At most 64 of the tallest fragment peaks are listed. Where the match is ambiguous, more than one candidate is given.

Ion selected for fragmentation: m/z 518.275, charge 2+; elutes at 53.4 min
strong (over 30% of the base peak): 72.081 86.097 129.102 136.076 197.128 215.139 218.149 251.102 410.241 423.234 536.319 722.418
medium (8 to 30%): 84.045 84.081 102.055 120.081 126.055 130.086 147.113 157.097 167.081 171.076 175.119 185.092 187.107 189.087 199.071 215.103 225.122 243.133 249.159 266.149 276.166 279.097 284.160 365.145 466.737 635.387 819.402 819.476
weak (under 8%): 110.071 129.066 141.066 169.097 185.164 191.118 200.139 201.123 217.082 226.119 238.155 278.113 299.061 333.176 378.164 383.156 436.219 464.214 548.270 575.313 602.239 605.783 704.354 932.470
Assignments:
175.119	y1
276.166	y2
423.234	y3
536.319	y4
635.387	y5
722.418	y6
819.476	y7
410.241	y7++
217.082	b2
199.071	b2-H2O
383.156	b4-H2O
102.055	a1
189.087	a2
157.097	int. SP-CO
167.081	int. SP-H2O
169.097	int. SV-H2O
185.092	int. SP
187.107	int. SV
266.149	int. PSV-H2O
284.160	int. PSV
72.081	Imm-V
84.045	Imm-E-H2O
86.097	Imm-L/I
120.081	Imm-F
Likeliest peptide: ESPSVIFTR, high
Mods: none; Monoisotopic mass: 1034.5397 Da; Bonds covered: 7 of 8; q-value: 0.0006; Protein: Arabinoxylan arabinofuranohydrolase (PBR_0883, D7SFH6); Position in protein: 421-429; Precursor neutral mass: 1034.535 Da; Residues the ladder does not order: E1-S2

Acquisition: The sample under study is from Segatella baroniae B14. Experimental condition: strain: B14; material: cells; medium: M2-B. Proteolysis: trypsin. The instrument was Q Exactive HF, and the fragmentation method was HCD.